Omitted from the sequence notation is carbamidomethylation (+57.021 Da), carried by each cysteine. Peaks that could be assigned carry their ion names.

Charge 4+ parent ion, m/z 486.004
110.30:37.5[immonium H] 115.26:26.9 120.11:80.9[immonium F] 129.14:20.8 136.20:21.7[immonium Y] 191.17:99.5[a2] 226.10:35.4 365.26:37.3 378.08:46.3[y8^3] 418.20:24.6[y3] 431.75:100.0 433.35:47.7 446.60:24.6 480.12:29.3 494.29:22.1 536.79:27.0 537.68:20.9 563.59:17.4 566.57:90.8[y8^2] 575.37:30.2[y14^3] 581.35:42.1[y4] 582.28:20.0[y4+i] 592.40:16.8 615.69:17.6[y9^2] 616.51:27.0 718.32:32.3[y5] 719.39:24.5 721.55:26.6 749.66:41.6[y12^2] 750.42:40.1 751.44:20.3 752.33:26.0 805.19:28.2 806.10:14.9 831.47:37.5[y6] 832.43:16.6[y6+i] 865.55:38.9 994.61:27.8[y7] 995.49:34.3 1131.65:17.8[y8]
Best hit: AFPQGPLVHYIHYGWR, confident
Elemental formula: C95H129N25O20; Bonds covered: 9 of 15; Order not shown by the fragments: A1-F2, P3-Q4, G5-L7, G14-R16

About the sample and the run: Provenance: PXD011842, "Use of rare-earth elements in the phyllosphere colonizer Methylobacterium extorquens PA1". Taxon: Methylorubrum extorquens PA1. Digest: trypsin. Instrument: Orbitrap Fusion (fragmentation by HCD). Low-resolution MS/MS; allow 0.5 m/z on fragment masses.